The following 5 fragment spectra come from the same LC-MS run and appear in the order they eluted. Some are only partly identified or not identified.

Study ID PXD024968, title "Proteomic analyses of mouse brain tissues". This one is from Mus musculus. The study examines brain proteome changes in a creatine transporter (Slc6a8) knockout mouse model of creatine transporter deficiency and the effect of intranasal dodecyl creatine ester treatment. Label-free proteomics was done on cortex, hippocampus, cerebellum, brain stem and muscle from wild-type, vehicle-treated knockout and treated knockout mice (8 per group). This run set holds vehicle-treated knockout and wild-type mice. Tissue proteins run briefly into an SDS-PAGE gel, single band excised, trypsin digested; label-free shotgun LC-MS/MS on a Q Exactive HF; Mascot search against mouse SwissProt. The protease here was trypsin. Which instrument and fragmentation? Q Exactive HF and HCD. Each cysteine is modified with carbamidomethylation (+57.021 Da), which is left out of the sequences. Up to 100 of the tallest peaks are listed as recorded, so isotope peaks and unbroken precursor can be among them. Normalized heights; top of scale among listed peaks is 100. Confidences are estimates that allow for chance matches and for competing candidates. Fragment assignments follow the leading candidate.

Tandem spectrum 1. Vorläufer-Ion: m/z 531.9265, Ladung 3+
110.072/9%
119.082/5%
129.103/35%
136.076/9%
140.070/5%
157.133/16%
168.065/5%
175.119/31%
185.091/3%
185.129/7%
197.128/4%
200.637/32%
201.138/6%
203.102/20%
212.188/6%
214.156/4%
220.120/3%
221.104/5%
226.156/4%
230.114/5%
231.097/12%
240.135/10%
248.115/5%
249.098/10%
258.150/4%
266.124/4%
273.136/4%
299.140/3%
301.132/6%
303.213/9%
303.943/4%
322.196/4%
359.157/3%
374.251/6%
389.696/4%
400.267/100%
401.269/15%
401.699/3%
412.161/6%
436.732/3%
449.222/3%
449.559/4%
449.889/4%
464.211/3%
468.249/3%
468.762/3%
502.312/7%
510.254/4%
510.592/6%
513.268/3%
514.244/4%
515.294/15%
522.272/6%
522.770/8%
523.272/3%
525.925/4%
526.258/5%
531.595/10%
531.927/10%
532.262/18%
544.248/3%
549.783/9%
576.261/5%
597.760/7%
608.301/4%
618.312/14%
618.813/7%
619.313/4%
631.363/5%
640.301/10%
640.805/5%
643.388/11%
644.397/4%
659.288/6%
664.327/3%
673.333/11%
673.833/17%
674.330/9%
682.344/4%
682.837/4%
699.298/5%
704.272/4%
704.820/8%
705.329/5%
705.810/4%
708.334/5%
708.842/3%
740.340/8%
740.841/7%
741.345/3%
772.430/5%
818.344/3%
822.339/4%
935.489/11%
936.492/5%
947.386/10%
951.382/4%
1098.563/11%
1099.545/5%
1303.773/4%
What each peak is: 175.12 (y1 +R) | 303.21 (y2 +K) | 400.27 (y3 +P) | 200.64 (y3^2) | 515.29 (y4 +D) | 258.15 (y4^2) | 643.39 (y5 +K) | 322.20 (y5^2) | 772.43 (y6 +E) | 935.49 (y7 +Y) | 468.25 (y7^2) | 1098.56 (y8 +Y) | 549.78 (y8^2) | 618.31 (y9^2 +H) | 682.84 (y10^2 +Q[Deamidated]) | 230.11 (b2 +TQ) | 359.16 (b3 +Q[Deamidated]) | 659.29 (b5 +HY) | 822.34 (b6 +Y) | 951.38 (b7 +E) | 597.76 (b9^2 +KD) | 673.83 (y10-H2O^2) | 525.93 (parent-H2O^3) | 526.26 (parent-NH3^3) | 531.93 (parent^3) | 226.16 (int PK) | 273.14 (int HY-CO) | 301.13 (int HY) | 110.07 (immonium H) | 136.08 (immonium Y) | 201.14 (y3^2+i) | 401.27 (y3+i) | 532.26 (parent^3+i) | 618.81 (y9^2+i) | 619.31 (y9^2+2i) | 644.40 (y5+i) | 674.33 (y10-H2O^2+i) | 936.49 (y7+i)
Ranked matches:
- TQQ[Deamidated]HYYEKDPKR [possible]
- TQ[Deamidated]QHYYEKDPKR [possible]
The site of the modification is ambiguous.
Measured neutral mass: 1592.758 Da

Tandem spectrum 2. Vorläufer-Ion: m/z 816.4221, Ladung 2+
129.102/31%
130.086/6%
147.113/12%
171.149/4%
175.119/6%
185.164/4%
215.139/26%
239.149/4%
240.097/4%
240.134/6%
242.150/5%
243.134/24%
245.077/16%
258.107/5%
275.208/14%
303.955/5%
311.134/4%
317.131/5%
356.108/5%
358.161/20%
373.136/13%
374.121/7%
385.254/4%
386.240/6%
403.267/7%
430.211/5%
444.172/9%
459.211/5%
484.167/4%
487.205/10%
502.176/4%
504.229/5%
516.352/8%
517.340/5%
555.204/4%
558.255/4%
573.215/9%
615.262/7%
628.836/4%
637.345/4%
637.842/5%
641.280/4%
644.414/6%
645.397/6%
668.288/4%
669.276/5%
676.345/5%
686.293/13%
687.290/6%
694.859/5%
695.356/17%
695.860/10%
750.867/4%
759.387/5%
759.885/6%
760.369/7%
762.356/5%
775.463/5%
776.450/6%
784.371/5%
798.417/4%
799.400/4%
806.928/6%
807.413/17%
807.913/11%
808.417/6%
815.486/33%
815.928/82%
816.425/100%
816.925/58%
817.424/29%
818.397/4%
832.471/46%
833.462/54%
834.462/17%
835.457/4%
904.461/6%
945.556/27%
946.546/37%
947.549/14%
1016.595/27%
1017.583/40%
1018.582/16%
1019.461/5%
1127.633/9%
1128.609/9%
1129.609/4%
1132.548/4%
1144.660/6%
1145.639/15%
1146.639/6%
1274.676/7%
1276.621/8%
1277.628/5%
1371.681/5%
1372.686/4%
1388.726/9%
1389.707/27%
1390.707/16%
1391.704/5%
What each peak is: 147.11 (y1 +K) | 275.21 (y2 +K) | 403.27 (y3 +Q) | 516.35 (y4 +L) | 645.40 (y5 +Q[Deamidated]) | 776.45 (y6 +M) | 833.46 (y7 +G) | 946.55 (y8 +L) | 1017.58 (y9 +A) | 1145.64 (y10 +Q) | 1274.68 (y11 +E) | 637.84 (y11^2) | 1389.71 (y12 +D) | 695.36 (y12^2) | 759.89 (y13^2 +E) | 243.13 (b2 +IE) | 358.16 (b3 +D) | 487.21 (b4 +E) | 615.26 (b5 +Q) | 686.29 (b6 +A) | 799.40 (b7 +L) | 129.10 (y1-H2O) | 130.09 (y1-NH3) | 385.25 (y3-H2O) | 386.24 (y3-NH3) | 1128.61 (y10-NH3) | 628.84 (y11-H2O^2) | 1371.68 (y12-H2O) | 750.87 (y13-H2O^2) | 668.29 (b6-H2O) | 669.28 (b6-NH3) | 215.14 (a2) | 459.21 (a4) | 807.41 (parent-H2O^2) | 816.43 (parent^2) | 240.10 (int EQ-H2O) | 242.15 (int LQ) | 245.08 (int ED) | 258.11 (int EQ) | 356.11 (int EDE-H2O) | 373.14 (int DEQ) | 374.12 (int EDE) | 444.17 (int DEQA) | 502.18 (int EDEQ) | 695.86 (y12^2+i) | 807.91 (parent-H2O^2+i) | 808.42 (parent-H2O^2+2i) | 816.93 (parent^2+i) | 817.42 (parent^2+2i) | 834.46 (y7+i) | 947.55 (y8+i) | 1018.58 (y9+i) | 1129.61 (y10-NH3+i) | 1146.64 (y10+i) | 1372.69 (y12-H2O+i) | 1390.71 (y12+i) | 1391.70 (y12+2i)
Ranked matches:
- IEDEQALGMQ[Deamidated]LQKK [likely]
- IEDEQALGMQLQKK at M+1 [unlikely]
- IEDEQALGMQLQ[Deamidated]KK [unlikely]
Measured neutral mass: 1630.830 Da

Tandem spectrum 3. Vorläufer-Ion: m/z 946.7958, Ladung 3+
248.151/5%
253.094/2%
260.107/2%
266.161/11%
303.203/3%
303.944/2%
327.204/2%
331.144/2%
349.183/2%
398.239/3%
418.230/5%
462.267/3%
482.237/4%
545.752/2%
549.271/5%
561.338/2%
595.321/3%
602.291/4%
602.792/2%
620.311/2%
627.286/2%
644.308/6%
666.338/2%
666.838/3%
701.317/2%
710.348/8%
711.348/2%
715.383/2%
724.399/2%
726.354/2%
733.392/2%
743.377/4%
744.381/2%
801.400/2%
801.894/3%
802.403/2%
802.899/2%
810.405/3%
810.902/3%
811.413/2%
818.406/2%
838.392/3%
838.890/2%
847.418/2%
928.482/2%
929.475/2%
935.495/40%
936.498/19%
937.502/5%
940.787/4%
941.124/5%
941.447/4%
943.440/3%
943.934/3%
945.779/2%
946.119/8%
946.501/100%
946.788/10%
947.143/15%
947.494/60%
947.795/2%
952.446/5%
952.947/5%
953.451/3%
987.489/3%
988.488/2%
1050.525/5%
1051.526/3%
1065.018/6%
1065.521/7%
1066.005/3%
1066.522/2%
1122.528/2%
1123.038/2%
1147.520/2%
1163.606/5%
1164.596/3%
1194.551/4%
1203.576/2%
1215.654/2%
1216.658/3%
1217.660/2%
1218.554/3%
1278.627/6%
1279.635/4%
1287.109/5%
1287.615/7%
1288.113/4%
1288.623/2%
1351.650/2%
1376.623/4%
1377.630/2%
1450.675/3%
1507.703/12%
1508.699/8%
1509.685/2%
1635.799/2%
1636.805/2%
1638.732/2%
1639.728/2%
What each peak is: 349.18 (y3 +SSR) | 462.27 (y4 +L) | 561.34 (y5 +V) | 724.40 (y6 +Y) | 935.50 (y8 +PN) | 1050.53 (y9 +D) | 1163.61 (y10 +L) | 1278.63 (y11 +D) | 1450.68 (y13 +GD) | 1507.70 (y14 +G) | 1635.80 (y15 +K) | 818.41 (y15^2) | 1065.02 (y19^2) | 1122.53 (y20^2 +N[Deamidated]) | 1287.11 (y23^2 +TDL) | 266.16 (b2 +HK) | 482.24 (b4 +TD) | 595.32 (b5 +L) | 710.35 (b6 +N[Deamidated]) | 847.42 (b7 +H) | 545.75 (b9^2 +EN) | 1203.58 (b10 +L) | 602.29 (b10^2) | 666.34 (b11^2 +K) | 838.39 (b15^2) | 952.45 (b17^2 +LD) | 1376.62 (y12-NH3) | 987.49 (y18-H2O^2) | 248.15 (b2-H2O) | 943.44 (b17-H2O^2) | 940.79 (parent-H2O^3) | 946.79 (parent^3) | 253.09 (int N[Deamidated]H) | 602.79 (b10^2+i) | 666.84 (b11^2+i) | 711.35 (b6+i) | 838.89 (b15^2+i) | 936.50 (y8+i) | 937.50 (y8+2i) | 941.12 (parent-H2O^3+i) | 943.93 (b17-H2O^2+i) | 952.95 (b17^2+i) | 953.45 (b17^2+2i) | 1051.53 (y9+i) | 1065.52 (y19^2+i) | 1123.04 (y20^2+i) | 1279.64 (y11+i) | 1287.62 (y23^2+i) | 1288.11 (y23^2+2i) | 1288.62 (y23^2+3i) | 1377.63 (y12-NH3+i) | 1508.70 (y14+i) | 1636.81 (y15+i)
Ranked matches:
- HKTDLN[Deamidated]HENLKGGDDLDPNYVLSSR [confident]
Calculated monoisotopic mass: 2837.3580 Da; Share of listed intensity explained: 47%; Taxon: Mus musculus; Measured neutral mass: 2837.366 Da; Order not fixed by the main ion series: H1-K2, T3-D4, E8-N9, G13-D14, P18-N19, S23-R25

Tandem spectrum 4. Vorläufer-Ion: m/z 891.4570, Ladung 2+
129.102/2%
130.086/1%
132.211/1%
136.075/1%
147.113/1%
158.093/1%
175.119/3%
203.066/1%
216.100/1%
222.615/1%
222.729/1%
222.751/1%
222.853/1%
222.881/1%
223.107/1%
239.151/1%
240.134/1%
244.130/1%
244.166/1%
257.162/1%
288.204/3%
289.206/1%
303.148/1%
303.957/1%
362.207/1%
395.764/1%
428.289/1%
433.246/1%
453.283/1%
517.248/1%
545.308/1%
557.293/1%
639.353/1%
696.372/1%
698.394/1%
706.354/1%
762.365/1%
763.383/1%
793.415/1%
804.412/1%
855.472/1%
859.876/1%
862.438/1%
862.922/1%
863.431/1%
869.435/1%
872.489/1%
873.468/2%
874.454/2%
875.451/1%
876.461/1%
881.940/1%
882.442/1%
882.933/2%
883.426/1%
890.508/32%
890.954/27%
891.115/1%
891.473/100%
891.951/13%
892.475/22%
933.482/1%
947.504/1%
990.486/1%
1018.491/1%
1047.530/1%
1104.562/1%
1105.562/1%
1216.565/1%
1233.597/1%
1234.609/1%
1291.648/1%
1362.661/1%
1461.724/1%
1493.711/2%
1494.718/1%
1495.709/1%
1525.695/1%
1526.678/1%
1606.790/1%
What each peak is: 175.12 (y1 +R) | 288.20 (y2 +I) | 947.50 (y8) | 1461.72 (y13) | 706.35 (b6) | 1493.71 (b13) | 1606.79 (b14 +I) | 158.09 (y1-NH3) | 303.15 (b2-NH3) | 881.94 (parent-H2O^2) | 882.44 (parent-NH3^2) | 890.95 (parent^2) | 136.08 (immonium Y) | 289.21 (y2+i) | 1494.72 (b13+i) | 1495.71 (b13+2i)
Ranked matches:
- YRAVSEQGVCTLEIR at M+1 [confident]
Calculated monoisotopic mass: 1779.8938 Da; Share of listed intensity explained: 17%; Taxon: Mus musculus; Measured neutral mass: 1780.899 Da (M+1 peak); Order not fixed by the main ion series: Y1-R2, A3-E6, G8-E13

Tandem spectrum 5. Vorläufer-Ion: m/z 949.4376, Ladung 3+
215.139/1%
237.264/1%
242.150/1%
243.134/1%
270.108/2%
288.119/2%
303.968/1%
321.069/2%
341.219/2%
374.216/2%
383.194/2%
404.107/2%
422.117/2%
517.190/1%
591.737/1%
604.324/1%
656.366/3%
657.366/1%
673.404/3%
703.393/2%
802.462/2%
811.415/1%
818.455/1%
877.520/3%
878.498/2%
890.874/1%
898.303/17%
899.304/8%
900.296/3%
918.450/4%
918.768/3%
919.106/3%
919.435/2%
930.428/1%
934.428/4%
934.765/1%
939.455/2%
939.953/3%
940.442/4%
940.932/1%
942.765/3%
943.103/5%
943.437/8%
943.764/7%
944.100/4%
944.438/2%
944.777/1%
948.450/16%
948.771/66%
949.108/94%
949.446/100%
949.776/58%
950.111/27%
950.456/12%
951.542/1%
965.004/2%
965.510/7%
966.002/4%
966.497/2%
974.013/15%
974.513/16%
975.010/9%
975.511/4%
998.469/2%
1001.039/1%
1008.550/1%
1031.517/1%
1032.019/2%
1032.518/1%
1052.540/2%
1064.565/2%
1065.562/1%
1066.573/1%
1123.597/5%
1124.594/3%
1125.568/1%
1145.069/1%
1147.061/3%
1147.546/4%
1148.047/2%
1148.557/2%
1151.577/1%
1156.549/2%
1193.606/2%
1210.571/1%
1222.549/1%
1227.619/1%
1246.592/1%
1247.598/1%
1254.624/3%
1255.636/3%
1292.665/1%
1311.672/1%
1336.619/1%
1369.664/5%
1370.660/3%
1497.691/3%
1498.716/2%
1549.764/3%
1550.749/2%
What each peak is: 673.40 (y6) | 1064.57 (y9 +DYL) | 1193.61 (y10 +E) | 1292.67 (y11 +V) | 1549.76 (y13 +PC) | 974.01 (y16^2 +QRL) | 1031.52 (y17^2 +D) | 1156.55 (y19^2 +PE[Cation:Al]) | 321.07 (b2 +CC) | 422.12 (b3 +T) | 900.30 (b7) | 656.37 (y6-NH3) | 965.00 (y16-H2O^2) | 965.51 (y16-NH3^2) | 1147.55 (y19-H2O^2) | 1254.62 (y21-H2O^2) | 404.11 (b3-H2O) | 517.19 (b4-H2O) | 341.22 (int ILN) | 657.37 (y6-NH3+i) | 974.51 (y16^2+i) | 975.01 (y16^2+2i) | 975.51 (y16^2+3i) | 1032.02 (y17^2+i) | 1032.52 (y17^2+2i) | 1065.56 (y9+i) | 1066.57 (y9+2i) | 1148.05 (y19-H2O^2+i) | 1148.56 (y19-H2O^2+2i)
Ranked matches:
- CCTLPEDQRLPCVEDYLSAILNR and an aluminium ion in place of three protons (+23.958 Da), position not fixed by the fragments [probable]
Taxon: Mus musculus; Measured neutral mass: 2845.291 Da